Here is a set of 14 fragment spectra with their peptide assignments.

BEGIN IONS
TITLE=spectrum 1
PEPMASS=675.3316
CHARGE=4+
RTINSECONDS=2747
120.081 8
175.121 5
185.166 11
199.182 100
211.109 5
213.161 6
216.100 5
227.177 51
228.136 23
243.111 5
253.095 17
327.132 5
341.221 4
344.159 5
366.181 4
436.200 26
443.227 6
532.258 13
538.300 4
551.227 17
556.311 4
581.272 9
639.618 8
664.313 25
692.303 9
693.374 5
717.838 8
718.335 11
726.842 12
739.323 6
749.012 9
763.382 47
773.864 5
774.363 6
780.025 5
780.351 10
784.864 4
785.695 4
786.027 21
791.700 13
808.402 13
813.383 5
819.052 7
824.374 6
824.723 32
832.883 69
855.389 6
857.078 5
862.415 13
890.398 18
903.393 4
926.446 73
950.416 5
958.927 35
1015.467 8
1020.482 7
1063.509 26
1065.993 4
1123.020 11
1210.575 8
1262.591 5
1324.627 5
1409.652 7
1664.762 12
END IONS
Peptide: ILVQNTLHDPDQNFHYVIDC[Carbamidomethyl]TR, 99%
Share of listed intensity explained: 83% | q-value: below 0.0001 | Protein: E3 ubiquitin-protein ligase (LOC113498820, A0A7E5W2M6) | Precursor neutral mass: 2697.297 Da
Peak assignments: 175.121 (y1); 436.200 (y3); 551.227 (y4); 664.313 (y5); 763.382 (y6); 926.446 (y7); 1063.509 (y8); 532.258 (y8^2+); 1210.575 (y9); 1324.627 (y10); 726.842 (y11^2+); 1664.762 (y13); 832.883 (y13^2+); 890.398 (y14^2+); 958.927 (y15^2+); 639.618 (y15^3+); 1015.467 (y16^2+); 1065.993 (y17^2+); 1123.020 (y18^2+); 749.012 (y18^3+); 791.700 (y19^3+); 824.723 (y20^3+); 862.415 (y21^3+); 227.177 (b2); 717.838 (y11-H2O^2+); 718.335 (y11-NH3^2+); 824.374 (y13-NH3^2+); 950.416 (y15-NH3^2+); 199.182 (a2); 185.166 (int(LV-CO)); 213.161 (int(LV)); 216.100 (int(NT)); 228.136 (int(VQ)); 243.111 (int(QN)); 253.095 (int(HD)); 341.221 (int(LVQ)); 344.159 (int(QNT)); 366.181 (int(LHD)); 443.227 (int(VQNT)); 739.323 (int(PDQNFH)); 120.081 (imm F)

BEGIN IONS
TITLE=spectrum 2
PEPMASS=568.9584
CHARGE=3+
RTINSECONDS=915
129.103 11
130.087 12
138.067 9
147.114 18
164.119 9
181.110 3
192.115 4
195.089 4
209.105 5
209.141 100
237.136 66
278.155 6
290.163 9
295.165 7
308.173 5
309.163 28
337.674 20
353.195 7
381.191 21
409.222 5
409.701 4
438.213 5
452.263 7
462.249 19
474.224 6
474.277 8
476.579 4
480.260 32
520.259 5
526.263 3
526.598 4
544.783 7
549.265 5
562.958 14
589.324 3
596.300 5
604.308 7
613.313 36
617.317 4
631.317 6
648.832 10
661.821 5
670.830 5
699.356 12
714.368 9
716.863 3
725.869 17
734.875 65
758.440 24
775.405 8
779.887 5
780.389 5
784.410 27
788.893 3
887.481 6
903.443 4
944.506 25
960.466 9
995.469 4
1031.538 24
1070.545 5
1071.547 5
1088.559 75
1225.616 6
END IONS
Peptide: HVATAHGSGEGARPVMK, 99%
Share of listed intensity explained: 88% | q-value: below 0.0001 | Protein: Metastasis-associated protein MTA3 (LOC113504993, A0A7E5WRR6) | Precursor neutral mass: 1703.853 Da
Peak assignments: 147.114 (y1); 278.155 (y2); 474.277 (y4); 758.440 (y7); 887.481 (y8); 944.506 (y9); 1031.538 (y10); 1088.559 (y11); 544.783 (y11^2+); 1225.616 (y12); 613.313 (y12^2+); 648.832 (y13^2+); 699.356 (y14^2+); 734.875 (y15^2+); 784.410 (y16^2+); 237.136 (b2); 308.173 (b3); 409.222 (b4); 480.260 (b5); 617.317 (b6); 309.163 (b6^2+); 337.674 (b7^2+); 381.191 (b8^2+); 409.701 (b9^2+); 474.224 (b10^2+); 714.368 (b15^2+); 779.887 (b16^2+); 129.103 (y1-H2O); 130.087 (y1-NH3); 1070.545 (y11-H2O); 604.308 (y12-H2O^2+); 725.869 (y15-H2O^2+); 775.405 (y16-H2O^2+); 290.163 (b3-H2O); 462.249 (b5-H2O); 209.141 (a2); 452.263 (a5); 589.324 (a6); 562.958 (prec-H2O^3+); 181.110 (int(AH-CO)); 195.089 (int(HG)); 209.105 (int(AH)); 780.389 (b16^2+ isotope); 1071.547 (y11-H2O isotope)

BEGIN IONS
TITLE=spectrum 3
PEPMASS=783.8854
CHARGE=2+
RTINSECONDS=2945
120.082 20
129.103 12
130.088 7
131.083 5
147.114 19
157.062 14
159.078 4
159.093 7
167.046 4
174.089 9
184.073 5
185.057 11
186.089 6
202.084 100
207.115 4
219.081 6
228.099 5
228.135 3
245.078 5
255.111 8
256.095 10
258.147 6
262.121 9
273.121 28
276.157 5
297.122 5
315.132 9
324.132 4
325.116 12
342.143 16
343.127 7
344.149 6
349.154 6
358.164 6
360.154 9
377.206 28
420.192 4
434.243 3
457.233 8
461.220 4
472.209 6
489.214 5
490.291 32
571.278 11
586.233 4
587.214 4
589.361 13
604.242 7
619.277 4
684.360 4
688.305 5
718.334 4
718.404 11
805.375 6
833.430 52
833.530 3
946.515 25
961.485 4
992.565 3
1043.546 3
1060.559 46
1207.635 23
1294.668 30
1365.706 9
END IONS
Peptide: SNASFNIDEVITEK, 99%
Share of listed intensity explained: 82% | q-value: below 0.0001 | Precursor neutral mass: 1565.756 Da
Peak assignments: 147.114 (y1); 276.157 (y2); 377.206 (y3); 490.291 (y4); 589.361 (y5); 718.404 (y6); 833.430 (y7); 946.515 (y8); 1060.559 (y9); 1207.635 (y10); 1294.668 (y11); 1365.706 (y12); 202.084 (b2); 273.121 (b3); 360.154 (b4); 129.103 (y1-H2O); 130.088 (y1-NH3); 258.147 (y2-H2O); 184.073 (b2-H2O); 185.057 (b2-NH3); 255.111 (b3-H2O); 256.095 (b3-NH3); 342.143 (b4-H2O); 343.127 (b4-NH3); 489.214 (b5-H2O); 604.242 (b6-NH3); 174.089 (a2); 131.083 (int(AS-CO)); 159.078 (int(AS)); 186.089 (int(NA)); 228.135 (int(NI)); 245.078 (int(DE)); 262.121 (int(FN)); 344.149 (int(DEV)); 349.154 (int(SFN)); 358.164 (int(IDE)); 420.192 (int(NASF)); 457.233 (int(IDEV)); 472.209 (int(NIDE)); 120.082 (imm F)

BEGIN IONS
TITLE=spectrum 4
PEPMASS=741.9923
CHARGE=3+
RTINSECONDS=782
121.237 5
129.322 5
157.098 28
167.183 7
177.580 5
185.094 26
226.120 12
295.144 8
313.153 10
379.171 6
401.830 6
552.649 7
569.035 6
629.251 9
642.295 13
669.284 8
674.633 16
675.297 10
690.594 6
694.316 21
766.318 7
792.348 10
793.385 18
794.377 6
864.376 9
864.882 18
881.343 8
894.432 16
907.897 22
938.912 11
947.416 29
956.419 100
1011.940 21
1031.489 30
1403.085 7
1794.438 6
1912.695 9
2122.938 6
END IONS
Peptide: SPQPSGSGQDHDHTVSSSNSGR, 90%
Share of listed intensity explained: 71% | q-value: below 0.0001 | Protein: Ankyrin repeat domain-containing protein 11 isoform X1 (LOC113494010, A0A7E5VHW3) | Precursor neutral mass: 2222.955 Da
Peak assignments: 694.316 (y7); 793.385 (y8); 894.432 (y9); 1031.489 (y10); 642.295 (y12^2+); 792.348 (y15^2+); 864.376 (y17^2+); 907.897 (y18^2+); 956.419 (y19^2+); 185.094 (b2); 313.153 (b3); 947.416 (y19-H2O^2+); 1011.940 (y20-NH3^2+); 295.144 (b3-H2O); 157.098 (a2); 226.120 (int(PQ)); 864.882 (y17^2+ isotope)

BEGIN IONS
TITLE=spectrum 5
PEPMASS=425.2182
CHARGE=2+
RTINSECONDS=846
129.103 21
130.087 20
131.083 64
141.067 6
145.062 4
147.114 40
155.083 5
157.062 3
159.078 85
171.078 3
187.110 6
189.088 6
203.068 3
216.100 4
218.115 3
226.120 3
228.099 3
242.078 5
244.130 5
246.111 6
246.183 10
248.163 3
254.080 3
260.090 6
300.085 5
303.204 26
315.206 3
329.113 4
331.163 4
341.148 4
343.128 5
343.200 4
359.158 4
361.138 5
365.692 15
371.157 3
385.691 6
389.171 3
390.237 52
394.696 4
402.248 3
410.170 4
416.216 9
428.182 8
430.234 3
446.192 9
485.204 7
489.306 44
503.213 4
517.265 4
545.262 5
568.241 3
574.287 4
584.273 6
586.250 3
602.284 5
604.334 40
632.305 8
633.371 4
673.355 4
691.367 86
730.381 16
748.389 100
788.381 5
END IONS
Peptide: TGSDVSGVK, 99%
Share of listed intensity explained: 83% | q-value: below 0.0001 | Protein: Saccharopine dehydrogenase-like oxidoreductase (LOC113496382, A0A7E5VSQ4) | Precursor neutral mass: 848.422 Da
Peak assignments: 147.114 (y1); 246.183 (y2); 303.204 (y3); 390.237 (y4); 489.306 (y5); 604.334 (y6); 691.367 (y7); 748.389 (y8); 159.078 (b2); 246.111 (b3); 361.138 (b4); 129.103 (y1-H2O); 130.087 (y1-NH3); 187.110 (y4-NH3^2+); 673.355 (y7-H2O); 730.381 (y8-H2O); 365.692 (y8-H2O^2+); 141.067 (b2-H2O); 228.099 (b3-H2O); 343.128 (b4-H2O); 586.250 (b7-H2O); 131.083 (a2); 218.115 (a3); 416.216 (prec-H2O^2+); 145.062 (int(GS)); 203.068 (int(SD)); 226.120 (int(VSG-H2O)); 242.078 (int(GSD-H2O)); 244.130 (int(VSG)); 260.090 (int(GSD)); 343.200 (int(VSGV)); 359.158 (int(GSDV)); 389.171 (int(SDVS))

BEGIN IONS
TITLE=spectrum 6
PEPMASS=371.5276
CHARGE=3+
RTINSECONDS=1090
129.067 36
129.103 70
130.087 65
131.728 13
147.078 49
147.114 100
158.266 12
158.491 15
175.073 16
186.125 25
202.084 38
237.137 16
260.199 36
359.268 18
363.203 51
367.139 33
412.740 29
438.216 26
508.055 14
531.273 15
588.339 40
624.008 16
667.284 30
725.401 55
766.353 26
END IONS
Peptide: SSNVHNDVLK, 99%
Share of listed intensity explained: 76% | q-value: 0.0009 | Protein: RalBP1-associated Eps domain-containing protein 1 (LOC113508968, A0A7E5X5G3) | Precursor neutral mass: 1111.561 Da
Peak assignments: 147.114 (y1); 260.199 (y2); 359.268 (y3); 588.339 (y5); 725.401 (y6); 363.203 (y6^2+); 412.740 (y7^2+); 175.073 (b2); 129.103 (y1-H2O); 130.087 (y1-NH3); 147.078 (a2); 202.084 (int(SN)); 237.137 (int(VH)); 367.139 (int(HND)); 438.216 (int(SNVH))

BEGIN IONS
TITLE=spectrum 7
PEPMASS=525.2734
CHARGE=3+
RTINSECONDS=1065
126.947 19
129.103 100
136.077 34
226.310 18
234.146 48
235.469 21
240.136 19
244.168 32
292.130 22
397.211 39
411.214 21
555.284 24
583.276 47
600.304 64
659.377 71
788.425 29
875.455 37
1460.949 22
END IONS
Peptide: KIDENVSEGTEKPK, 90%
Share of listed intensity explained: 57% | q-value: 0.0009 | Protein: Dentin sialophosphoprotein (LOC113497177, A0A7E5VVM6) | Precursor neutral mass: 1572.798 Da
Peak assignments: 244.168 (y2); 659.377 (y6); 788.425 (y7); 875.455 (y8); 600.304 (b5); 129.103 (y1-H2O); 583.276 (b5-NH3)

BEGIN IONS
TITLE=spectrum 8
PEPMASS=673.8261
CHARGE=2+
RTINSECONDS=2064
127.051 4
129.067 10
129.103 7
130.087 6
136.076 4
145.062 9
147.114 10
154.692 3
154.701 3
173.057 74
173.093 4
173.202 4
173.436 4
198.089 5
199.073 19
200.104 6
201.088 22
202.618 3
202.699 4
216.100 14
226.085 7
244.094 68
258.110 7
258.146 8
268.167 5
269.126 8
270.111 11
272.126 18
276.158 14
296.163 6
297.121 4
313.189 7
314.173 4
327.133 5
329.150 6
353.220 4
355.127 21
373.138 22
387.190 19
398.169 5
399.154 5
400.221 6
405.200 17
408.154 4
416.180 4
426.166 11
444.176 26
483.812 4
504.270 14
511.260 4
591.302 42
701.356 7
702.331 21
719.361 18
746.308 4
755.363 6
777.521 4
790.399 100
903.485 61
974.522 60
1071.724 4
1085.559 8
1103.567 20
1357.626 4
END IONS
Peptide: DGAEALAQSVEEK, 99%
Share of listed intensity explained: 86% | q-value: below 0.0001 | Protein: Ankyrin-1-like isoform X1 (LOC113497879, A0A7E5VYS0) | Precursor neutral mass: 1345.638 Da
Peak assignments: 147.114 (y1); 276.158 (y2); 405.200 (y3); 504.270 (y4); 591.302 (y5); 719.361 (y6); 790.399 (y7); 903.485 (y8); 974.522 (y9); 1103.567 (y10); 173.057 (b2); 244.094 (b3); 373.138 (b4); 444.176 (b5); 129.103 (y1-H2O); 130.087 (y1-NH3); 258.146 (y2-H2O); 387.190 (y3-H2O); 701.356 (y6-H2O); 702.331 (y6-NH3); 1085.559 (y10-H2O); 226.085 (b3-H2O); 355.127 (b4-H2O); 426.166 (b5-H2O); 145.062 (a2); 216.100 (a3); 416.180 (a5); 129.067 (int(GA)); 173.093 (int(AE-CO)); 200.104 (int(AQ)); 201.088 (int(AE)); 258.110 (int(GAE)); 272.126 (int(AEA)); 296.163 (int(EAL-H2O)); 313.189 (int(LAQ)); 314.173 (int(EAL)); 329.150 (int(GAEA)); 400.221 (int(LAQS))

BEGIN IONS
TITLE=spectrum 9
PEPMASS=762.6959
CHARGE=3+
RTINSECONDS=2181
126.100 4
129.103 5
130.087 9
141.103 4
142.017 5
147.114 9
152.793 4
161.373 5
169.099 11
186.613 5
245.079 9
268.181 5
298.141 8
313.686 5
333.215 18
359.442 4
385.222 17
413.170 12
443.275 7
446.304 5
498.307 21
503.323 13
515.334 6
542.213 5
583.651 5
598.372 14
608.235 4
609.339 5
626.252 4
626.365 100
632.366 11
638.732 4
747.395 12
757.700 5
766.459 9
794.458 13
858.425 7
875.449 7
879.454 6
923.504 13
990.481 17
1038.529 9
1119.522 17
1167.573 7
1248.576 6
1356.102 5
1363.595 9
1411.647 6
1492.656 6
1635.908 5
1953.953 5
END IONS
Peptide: RIDIQPAEDEEDQDEGLSVK, 99%
Share of listed intensity explained: 81% | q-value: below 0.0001 | Protein: SWI/SNF-related matrix-associated actin-dependent regulator of chromatin subfamily E member 1-like isoform X1 (LOC113500358, A0A7E5W8B8) | Precursor neutral mass: 2285.066 Da
Peak assignments: 147.114 (y1); 333.215 (y3); 446.304 (y4); 503.323 (y5); 632.366 (y6); 747.395 (y7); 875.449 (y8); 990.481 (y9); 1119.522 (y10); 1248.576 (y11); 1363.595 (y12); 385.222 (b3); 498.307 (b4); 626.365 (b5); 313.686 (b5^2+); 794.458 (b7); 923.504 (b8); 1038.529 (b9); 1167.573 (b10); 1411.647 (b12); 129.103 (y1-H2O); 130.087 (y1-NH3); 858.425 (y8-NH3); 609.339 (b5-NH3); 598.372 (a5); 766.459 (a7); 141.103 (int(PA-CO)); 169.099 (int(PA)); 245.079 (int(ED)); 298.141 (int(PAE)); 413.170 (int(PAED)); 542.213 (int(PAEDE))

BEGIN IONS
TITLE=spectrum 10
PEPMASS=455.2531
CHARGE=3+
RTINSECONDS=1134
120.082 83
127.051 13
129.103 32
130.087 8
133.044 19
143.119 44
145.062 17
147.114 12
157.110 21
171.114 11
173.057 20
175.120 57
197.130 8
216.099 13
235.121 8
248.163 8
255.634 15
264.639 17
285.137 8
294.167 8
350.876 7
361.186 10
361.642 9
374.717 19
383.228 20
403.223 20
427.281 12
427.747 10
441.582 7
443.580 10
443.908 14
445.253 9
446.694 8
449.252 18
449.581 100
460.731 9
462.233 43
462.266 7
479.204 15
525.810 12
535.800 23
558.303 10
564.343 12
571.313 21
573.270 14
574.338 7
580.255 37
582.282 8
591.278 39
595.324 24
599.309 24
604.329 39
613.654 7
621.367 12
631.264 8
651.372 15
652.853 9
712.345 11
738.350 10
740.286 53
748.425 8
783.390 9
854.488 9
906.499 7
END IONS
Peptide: RHFSAPSHIRR, 99%
Share of listed intensity explained: 51% | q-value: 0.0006 | Protein: 60S ribosomal protein L26 (LOC113505833, A0A7E5WUF4) | Precursor neutral mass: 1362.737 Da
Peak assignments: 175.120 (y1); 383.228 (y6^2+); 462.266 (y8^2+); 535.800 (y9^2+); 604.329 (y10^2+); 403.223 (y10^3+); 294.167 (b2); 264.639 (b4^2+); 599.309 (b5); 783.390 (b7); 460.731 (b8^2+); 595.324 (b10^2+); 157.110 (y1-H2O); 427.281 (y3-NH3); 564.343 (y4-NH3); 651.372 (y5-NH3); 748.425 (y6-NH3); 374.717 (y6-NH3^2+); 906.499 (y8-NH3); 255.634 (b4-H2O^2+); 582.282 (b5-NH3); 571.313 (a5); 449.252 (prec-H2O^3+); 449.581 (prec-NH3^3+); 285.137 (int(HF)); 120.082 (imm F)

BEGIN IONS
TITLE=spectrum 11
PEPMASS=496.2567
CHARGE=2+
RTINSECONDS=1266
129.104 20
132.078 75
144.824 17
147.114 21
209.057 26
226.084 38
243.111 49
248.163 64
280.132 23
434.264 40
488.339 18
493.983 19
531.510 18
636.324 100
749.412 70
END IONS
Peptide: NQLSDSVTK, 99%
Share of listed intensity explained: 67% | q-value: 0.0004 | Protein: Titin isoform X1 (LOC113495447, A0A7E5VNR1) | Precursor neutral mass: 990.499 Da
Peak assignments: 147.114 (y1); 248.163 (y2); 434.264 (y4); 636.324 (y6); 749.412 (y7); 243.111 (b2); 129.104 (y1-H2O); 226.084 (b2-NH3)

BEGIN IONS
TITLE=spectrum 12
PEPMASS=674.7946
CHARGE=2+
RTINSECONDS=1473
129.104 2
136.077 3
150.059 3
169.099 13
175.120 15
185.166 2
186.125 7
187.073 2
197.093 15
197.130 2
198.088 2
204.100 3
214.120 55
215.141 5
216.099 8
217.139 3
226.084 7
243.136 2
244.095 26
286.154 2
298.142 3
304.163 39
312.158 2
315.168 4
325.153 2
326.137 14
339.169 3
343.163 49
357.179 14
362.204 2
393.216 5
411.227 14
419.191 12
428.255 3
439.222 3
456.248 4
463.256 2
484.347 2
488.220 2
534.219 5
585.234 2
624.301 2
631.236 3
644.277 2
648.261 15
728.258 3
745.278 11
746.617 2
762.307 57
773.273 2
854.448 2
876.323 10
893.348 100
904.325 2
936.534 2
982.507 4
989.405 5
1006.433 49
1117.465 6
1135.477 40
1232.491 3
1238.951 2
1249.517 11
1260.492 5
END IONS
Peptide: VNELMNNDDER, 99%
Share of listed intensity explained: 87% | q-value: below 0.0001 | Protein: Kinesin-like protein KIF20B isoform X1 (LOC113499871, A0A7E5W7P1) | Precursor neutral mass: 1347.575 Da
Peak assignments: 175.120 (y1); 304.163 (y2); 419.191 (y3); 534.219 (y4); 648.261 (y5); 762.307 (y6); 893.348 (y7); 1006.433 (y8); 1135.477 (y9); 1249.517 (y10); 214.120 (b2); 343.163 (b3); 456.248 (b4); 286.154 (y2-H2O); 631.236 (y5-NH3); 745.278 (y6-NH3); 876.323 (y7-NH3); 989.405 (y8-NH3); 1117.465 (y9-H2O); 1232.491 (y10-NH3); 197.093 (b2-NH3); 325.153 (b3-H2O); 326.137 (b3-NH3); 439.222 (b4-NH3); 186.125 (a2); 315.168 (a3); 428.255 (a4); 215.141 (int(EL-CO)); 216.099 (int(NE-CO)); 226.084 (int(NE-H2O)); 243.136 (int(EL)); 244.095 (int(NE)); 339.169 (int(NEL-H2O)); 357.179 (int(NEL)); 488.220 (int(NELM))

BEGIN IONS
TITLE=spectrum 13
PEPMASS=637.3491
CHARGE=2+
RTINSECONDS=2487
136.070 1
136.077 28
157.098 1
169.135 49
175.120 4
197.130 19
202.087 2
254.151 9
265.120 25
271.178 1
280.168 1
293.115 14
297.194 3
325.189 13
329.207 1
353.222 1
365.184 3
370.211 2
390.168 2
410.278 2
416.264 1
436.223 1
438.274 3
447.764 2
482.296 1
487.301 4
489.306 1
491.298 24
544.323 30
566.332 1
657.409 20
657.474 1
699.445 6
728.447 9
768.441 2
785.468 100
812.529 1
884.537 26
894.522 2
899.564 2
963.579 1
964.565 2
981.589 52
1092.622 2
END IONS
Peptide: YEPVGALGAQLR, 99%
Share of listed intensity explained: 93% | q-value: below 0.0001 | Precursor neutral mass: 1272.684 Da
Peak assignments: 175.120 (y1); 416.264 (y3); 487.301 (y4); 544.323 (y5); 657.409 (y6); 329.207 (y6^2+); 728.447 (y7); 785.468 (y8); 884.537 (y9); 981.589 (y10); 491.298 (y10^2+); 293.115 (b2); 390.168 (b3); 271.178 (y2-NH3); 768.441 (y8-NH3); 964.565 (y10-NH3); 1092.622 (y11-H2O); 265.120 (a2); 157.098 (int(VG)); 169.135 (int(PV-CO)); 197.130 (int(PV)); 254.151 (int(PVG)); 325.189 (int(PVGA)); 370.211 (int(LGAQ)); 438.274 (int(PVGAL)); 136.077 (imm Y)

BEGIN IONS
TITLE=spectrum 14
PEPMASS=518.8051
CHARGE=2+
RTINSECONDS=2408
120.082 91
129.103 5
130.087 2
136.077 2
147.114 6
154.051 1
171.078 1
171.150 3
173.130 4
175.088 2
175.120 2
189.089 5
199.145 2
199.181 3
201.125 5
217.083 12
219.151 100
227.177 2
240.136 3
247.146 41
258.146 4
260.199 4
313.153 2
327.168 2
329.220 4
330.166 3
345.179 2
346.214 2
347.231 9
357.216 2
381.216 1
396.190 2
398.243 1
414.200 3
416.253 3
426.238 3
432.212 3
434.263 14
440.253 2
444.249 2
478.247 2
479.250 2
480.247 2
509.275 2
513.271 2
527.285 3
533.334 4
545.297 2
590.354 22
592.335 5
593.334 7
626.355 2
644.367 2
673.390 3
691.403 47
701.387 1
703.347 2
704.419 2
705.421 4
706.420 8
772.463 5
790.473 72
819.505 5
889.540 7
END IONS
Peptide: FVVTGVSSLK, 99%
Share of listed intensity explained: 82% | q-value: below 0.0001 | Protein: Eukaryotic translation initiation factor 3 subunit B (LOC113494682, A0A7E5VL21) | Precursor neutral mass: 1035.596 Da
Peak assignments: 147.114 (y1); 260.199 (y2); 347.231 (y3); 434.263 (y4); 533.334 (y5); 590.354 (y6); 691.403 (y7); 790.473 (y8); 889.540 (y9); 247.146 (b2); 346.214 (b3); 129.103 (y1-H2O); 130.087 (y1-NH3); 329.220 (y3-H2O); 416.253 (y4-H2O); 673.390 (y7-H2O); 772.463 (y8-H2O); 219.151 (a2); 171.150 (int(VV-CO)); 173.130 (int(VT-CO)); 199.145 (int(VV)); 201.125 (int(VT)); 240.136 (int(VTG-H2O)); 258.146 (int(VTG)); 345.179 (int(TGVS)); 357.216 (int(VVTG)); 120.082 (imm F)

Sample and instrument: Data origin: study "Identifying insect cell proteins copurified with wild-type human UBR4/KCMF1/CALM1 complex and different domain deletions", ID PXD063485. Sample origin: Trichoplusia ni. Sample conditions: strain: High Five cells; material: purified recombinant human UBR4/KCMF1/CALM1 complex with copurified insect proteins; extract: HisTrap affinity and size-exclusion purification. The enzyme used for digestion was trypsin. Mass spectrometer Orbitrap Exploris 480, fragmentation HCD.